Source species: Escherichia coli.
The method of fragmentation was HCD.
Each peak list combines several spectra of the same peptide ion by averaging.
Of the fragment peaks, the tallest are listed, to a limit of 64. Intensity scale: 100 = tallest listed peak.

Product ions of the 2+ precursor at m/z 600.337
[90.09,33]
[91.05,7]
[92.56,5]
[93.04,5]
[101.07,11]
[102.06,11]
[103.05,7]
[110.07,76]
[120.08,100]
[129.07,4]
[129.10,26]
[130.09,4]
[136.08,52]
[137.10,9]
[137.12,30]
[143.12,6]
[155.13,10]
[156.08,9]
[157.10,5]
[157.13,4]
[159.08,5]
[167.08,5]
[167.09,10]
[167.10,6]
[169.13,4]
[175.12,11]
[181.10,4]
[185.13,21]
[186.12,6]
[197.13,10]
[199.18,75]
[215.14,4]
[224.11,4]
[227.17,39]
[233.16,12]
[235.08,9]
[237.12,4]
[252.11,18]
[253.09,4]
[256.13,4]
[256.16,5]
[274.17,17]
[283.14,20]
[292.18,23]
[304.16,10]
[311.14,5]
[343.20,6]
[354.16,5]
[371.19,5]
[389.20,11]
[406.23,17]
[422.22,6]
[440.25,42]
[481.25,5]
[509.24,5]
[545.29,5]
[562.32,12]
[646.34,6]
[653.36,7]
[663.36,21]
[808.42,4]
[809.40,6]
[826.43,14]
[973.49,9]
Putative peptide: ILFYTGVNHK[Label:13C(6)15N(2)] (confident)
Calculated mass: 1198.6590 Da; Cleavages seen: 7 of 9; Taxon: Escherichia coli
Ion assignments: [(155.13, "y1"), (292.18, "y2"), (406.23, "y3"), (562.32, "y5"), (663.36, "y6"), (826.43, "y7"), (973.49, "y8"), (227.17, "b2"), (137.12, "y1-H2O"), (274.17, "y2-H2O"), (389.20, "y3-NH3"), (545.29, "y5-NH3"), (646.34, "y6-NH3"), (808.42, "y7-H2O"), (809.40, "y7-NH3"), (199.18, "a2"), (129.10, "int GV-CO"), (157.10, "int GV"), (159.08, "int TG"), (224.11, "int NH-CO"), (252.11, "int NH"), (283.14, "int FY-CO"), (311.14, "int FY"), (110.07, "H immonium"), (120.08, "F immonium"), (136.08, "Y immonium")]